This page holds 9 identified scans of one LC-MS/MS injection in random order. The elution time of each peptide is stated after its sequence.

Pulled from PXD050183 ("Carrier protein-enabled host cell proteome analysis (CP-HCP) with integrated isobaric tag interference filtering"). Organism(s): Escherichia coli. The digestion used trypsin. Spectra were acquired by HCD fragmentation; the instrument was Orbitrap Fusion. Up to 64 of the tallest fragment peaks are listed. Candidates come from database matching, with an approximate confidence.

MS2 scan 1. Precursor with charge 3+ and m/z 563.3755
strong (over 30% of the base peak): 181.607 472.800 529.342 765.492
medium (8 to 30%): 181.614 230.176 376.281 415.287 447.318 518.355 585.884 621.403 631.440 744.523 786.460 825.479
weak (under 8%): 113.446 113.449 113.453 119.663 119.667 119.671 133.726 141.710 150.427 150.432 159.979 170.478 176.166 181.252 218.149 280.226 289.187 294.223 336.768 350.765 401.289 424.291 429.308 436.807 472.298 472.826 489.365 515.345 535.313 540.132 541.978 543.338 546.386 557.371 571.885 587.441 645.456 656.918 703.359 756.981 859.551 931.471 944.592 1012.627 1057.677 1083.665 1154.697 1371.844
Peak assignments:
ion	m/z
b1++	294.223
b2++	350.765
y1	376.281
b3++	415.287
y2-H2O	429.308
y2	447.318
b4++	472.800
y3	518.355
b5++	529.342
parent-H2O+++	557.371
b6++	585.884
b1	587.441
b7++	621.403
y4	631.440
b8++	656.918
y5	744.523
y6	859.551
b4	944.592
b5	1057.677
y8-H2O	1083.665
Peptide matches:
  [TMT6plex]-K[TMT6plex]LEDLLAAK[TMT6plex] (0.99)
Retention time: 62.6 min

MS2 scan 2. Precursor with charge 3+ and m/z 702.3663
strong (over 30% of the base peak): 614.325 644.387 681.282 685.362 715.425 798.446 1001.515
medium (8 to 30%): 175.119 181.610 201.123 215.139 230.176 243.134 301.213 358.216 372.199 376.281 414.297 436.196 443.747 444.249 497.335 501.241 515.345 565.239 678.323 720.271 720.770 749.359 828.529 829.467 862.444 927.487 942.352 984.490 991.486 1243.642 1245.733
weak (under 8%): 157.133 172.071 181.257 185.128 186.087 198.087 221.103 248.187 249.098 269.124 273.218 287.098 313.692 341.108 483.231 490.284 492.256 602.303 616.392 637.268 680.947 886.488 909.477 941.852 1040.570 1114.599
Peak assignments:
ion	m/z
int(LA-CO)	157.133
int(NG)	172.071
y1	175.119
int(LA)	185.128
int(AN)	186.087
int(LT)	215.139
int(IE)	243.134
int(NGD)	287.098
b1	301.213
y3-CH4SO	372.199
b2	414.297
y3	436.196
b3-H2O	497.335
y4-CH4SO	501.241
b3	515.345
y4	565.239
y16+++	602.303
y5-CH4SO	614.325
a4	616.392
b4	644.387
y5	678.323
y6-CH4SO	685.362
b5	715.425
y6	749.359
y7-CH4SO	798.446
b6	829.467
y7	862.444
b7	886.488
y8-CH4SO	927.487
b8-NH3	984.490
y8	991.486
b8	1001.515
b9	1114.599
b10	1243.642
Peptide matches:
  [TMT6plex]-ALTEANGDIELAIENM[Oxidation]R (0.99)
Retention time: 54.9 min

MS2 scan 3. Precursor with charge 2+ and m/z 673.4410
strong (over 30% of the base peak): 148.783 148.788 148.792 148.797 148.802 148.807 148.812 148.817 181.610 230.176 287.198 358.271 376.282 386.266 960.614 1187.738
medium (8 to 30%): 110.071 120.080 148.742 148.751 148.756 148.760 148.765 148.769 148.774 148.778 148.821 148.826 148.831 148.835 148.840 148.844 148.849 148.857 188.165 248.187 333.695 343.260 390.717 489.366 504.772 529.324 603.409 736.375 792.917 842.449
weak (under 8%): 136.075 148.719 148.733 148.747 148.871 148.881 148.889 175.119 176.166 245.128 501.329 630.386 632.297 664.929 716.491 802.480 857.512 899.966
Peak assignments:
ion	m/z
imm. F	120.080
b1	287.198
a2	358.271
y1	376.282
b2	386.266
y2	489.366
y3	603.409
b4	630.386
parent-NH3++	664.929
y4	716.491
b6	857.512
y6	960.614
Peptide matches:
  [TMT6plex]-GVPFINLK[TMT6plex] (0.98)
Retention time: 83.9 min

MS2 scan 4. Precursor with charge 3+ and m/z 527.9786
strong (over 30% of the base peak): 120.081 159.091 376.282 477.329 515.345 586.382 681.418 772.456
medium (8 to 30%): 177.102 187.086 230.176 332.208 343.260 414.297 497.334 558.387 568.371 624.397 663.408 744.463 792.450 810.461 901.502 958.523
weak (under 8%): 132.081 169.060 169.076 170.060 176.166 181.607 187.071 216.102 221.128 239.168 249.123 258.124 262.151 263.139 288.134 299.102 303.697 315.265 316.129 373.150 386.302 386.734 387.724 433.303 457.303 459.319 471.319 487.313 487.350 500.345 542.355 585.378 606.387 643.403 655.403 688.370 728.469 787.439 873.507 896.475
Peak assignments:
ion	m/z
imm. F	120.081
imm. W	159.091
int(EG-H2O)	169.060
int(EG)	187.071
y2++	239.168
int(AW)	258.124
y3-H2O++	303.697
a1	315.265
y4-H2O++	332.208
b1	343.260
y1	376.282
a2	386.302
b2	414.297
y2-H2O	459.319
y2	477.329
a3	487.350
b3-H2O	497.334
b3	515.345
a4	558.387
b4-H2O	568.371
b4	586.382
y3-H2O	606.387
y3	624.397
y4-H2O	663.408
y4	681.418
a5	744.463
b5	772.456
y5-H2O	792.450
y5	810.461
a6	873.507
b6	901.502
b7	958.523
Peptide matches:
  [TMT6plex]-LATAWEGFTK[TMT6plex] (0.99)
Retention time: 78.0 min

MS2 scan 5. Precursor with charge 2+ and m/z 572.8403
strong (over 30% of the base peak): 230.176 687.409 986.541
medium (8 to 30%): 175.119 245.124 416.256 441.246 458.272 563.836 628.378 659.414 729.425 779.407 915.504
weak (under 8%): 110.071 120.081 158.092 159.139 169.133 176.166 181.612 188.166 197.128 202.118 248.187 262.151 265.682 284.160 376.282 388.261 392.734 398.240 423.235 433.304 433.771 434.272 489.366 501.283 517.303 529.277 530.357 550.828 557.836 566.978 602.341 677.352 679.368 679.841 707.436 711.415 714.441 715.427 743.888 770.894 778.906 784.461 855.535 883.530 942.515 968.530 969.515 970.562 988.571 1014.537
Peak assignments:
ion	m/z
y1-NH3	158.092
y1	175.119
y2-NH3	245.124
y2	262.151
int(PVS)	284.160
a1	388.261
b1	416.256
y4-NH3	441.246
y4	458.272
b2	517.303
parent-H2O++	563.836
y6	628.378
a4	659.414
b4	687.409
y7-H2O	711.415
y7	729.425
b5	784.461
a6	855.535
b6	883.530
b7	970.562
Peptide matches:
  [TMT6plex]-WTGIPVSR (0.95)
Retention time: 19.0 min

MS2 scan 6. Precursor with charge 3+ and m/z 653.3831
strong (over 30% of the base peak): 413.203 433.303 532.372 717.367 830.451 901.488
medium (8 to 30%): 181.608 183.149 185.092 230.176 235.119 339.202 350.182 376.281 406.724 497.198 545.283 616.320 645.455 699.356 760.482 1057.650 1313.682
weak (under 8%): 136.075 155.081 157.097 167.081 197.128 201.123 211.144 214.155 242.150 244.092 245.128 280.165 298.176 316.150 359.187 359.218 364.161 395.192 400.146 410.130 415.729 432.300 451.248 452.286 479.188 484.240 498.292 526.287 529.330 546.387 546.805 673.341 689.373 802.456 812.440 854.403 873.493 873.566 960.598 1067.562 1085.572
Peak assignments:
ion	m/z
int(VG)	157.097
int(PS-H2O)	167.081
int(PS)	185.092
int(SL)	201.123
int(PSL-H2O)	280.165
int(PSL)	298.176
int(SLD)	316.150
b1	359.218
y1	376.281
int(PSLD)	413.203
y2	433.303
int(PSLDL)	526.287
y8++	529.330
y3	532.372
b3	545.283
b4	616.320
y4	645.455
a5	689.373
b5-H2O	699.356
b5	717.367
y5	760.482
a6	802.456
b6-H2O	812.440
b6	830.451
a7	873.493
y6	873.566
b7	901.488
y7	960.598
y8	1057.650
b9-H2O	1067.562
b9	1085.572
b11	1313.682
Peptide matches:
  [TMT6plex]-EGEATLAPSLDLVGK[TMT6plex] (0.99)
Retention time: 80.5 min

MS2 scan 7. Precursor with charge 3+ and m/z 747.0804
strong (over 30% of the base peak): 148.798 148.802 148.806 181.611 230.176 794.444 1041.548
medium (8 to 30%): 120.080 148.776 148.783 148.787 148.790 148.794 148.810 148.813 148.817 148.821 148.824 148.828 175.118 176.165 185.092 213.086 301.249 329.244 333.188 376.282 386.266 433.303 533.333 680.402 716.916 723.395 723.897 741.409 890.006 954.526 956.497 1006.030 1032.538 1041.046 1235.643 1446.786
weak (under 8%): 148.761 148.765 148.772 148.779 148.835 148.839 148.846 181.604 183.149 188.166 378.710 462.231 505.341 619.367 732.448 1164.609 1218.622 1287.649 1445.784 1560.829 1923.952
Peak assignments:
ion	m/z
imm. F	120.080
y1	175.118
a1	301.249
b1	329.244
y3	333.188
b2	386.266
y4	462.231
a3	505.341
b3	533.333
b4	680.402
y11++	723.395
y11++ M+1	723.897
parent-NH3+++	741.409
b5	794.444
y8	1164.609
y9-NH3	1218.622
y9	1235.643
y11	1445.784
y11 M+1	1446.786
Peptide matches:
  [TMT6plex]-VGFFNPIASEK[TMT6plex]EEGTR (0.99)
Retention time: 55.2 min

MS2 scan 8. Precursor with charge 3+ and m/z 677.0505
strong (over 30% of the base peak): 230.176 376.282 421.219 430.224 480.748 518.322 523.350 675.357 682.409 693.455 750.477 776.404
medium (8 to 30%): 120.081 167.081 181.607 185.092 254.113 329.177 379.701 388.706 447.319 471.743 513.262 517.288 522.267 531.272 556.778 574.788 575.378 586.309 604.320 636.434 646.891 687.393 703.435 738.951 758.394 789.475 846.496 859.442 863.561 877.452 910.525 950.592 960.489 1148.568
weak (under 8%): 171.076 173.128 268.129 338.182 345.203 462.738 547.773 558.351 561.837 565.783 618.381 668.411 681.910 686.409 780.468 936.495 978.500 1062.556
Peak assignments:
ion	m/z
imm. F	120.081
b1	345.203
y1	376.282
b3	517.288
y2	523.350
b4-H2O	586.309
b4	604.320
y3	636.434
b5	675.357
y4	693.455
y5	750.477
b6-H2O	758.394
b6	776.404
b7-H2O	859.442
y6	863.561
b7	877.452
y7	950.592
b8-H2O	960.489
b8	978.500
b10-H2O	1148.568
Peptide matches:
  [TMT6plex]-DATSATTTTSLGGLFK[TMT6plex] (0.99)
Retention time: 64.3 min

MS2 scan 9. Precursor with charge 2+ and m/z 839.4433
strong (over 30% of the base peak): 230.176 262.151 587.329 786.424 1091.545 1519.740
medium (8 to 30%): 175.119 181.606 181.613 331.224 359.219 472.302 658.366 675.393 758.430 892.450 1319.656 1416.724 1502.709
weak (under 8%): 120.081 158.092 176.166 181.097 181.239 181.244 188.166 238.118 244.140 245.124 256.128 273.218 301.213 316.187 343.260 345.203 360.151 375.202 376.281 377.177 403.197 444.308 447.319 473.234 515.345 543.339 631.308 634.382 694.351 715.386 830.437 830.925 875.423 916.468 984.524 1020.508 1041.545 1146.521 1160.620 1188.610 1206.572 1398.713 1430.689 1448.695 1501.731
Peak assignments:
ion	m/z
imm. F	120.081
y1-NH3	158.092
y1	175.119
int(PTG-H2O)	238.118
y2-H2O	244.140
y2-NH3	245.124
int(PTG)	256.128
y2	262.151
a1	331.224
b1	359.219
y3-NH3	360.151
y3	377.177
int(PTGF)	403.197
a2	444.308
b2	472.302
y4-NH3	473.234
b3	587.329
int(PTGFLD)	631.308
b4	658.366
y6	694.351
b5	786.424
parent-H2O++	830.437
parent-NH3++	830.925
y8-NH3	875.423
y8	892.450
b7	984.524
y9	1020.508
b8	1041.545
y10	1091.545
a9	1160.620
b9	1188.610
y11	1206.572
y12	1319.656
b11-H2O	1398.713
b11	1416.724
Peptide matches:
  [TMT6plex]-ELDAQPTGFLDSR (0.99)
Retention time: 30.9 min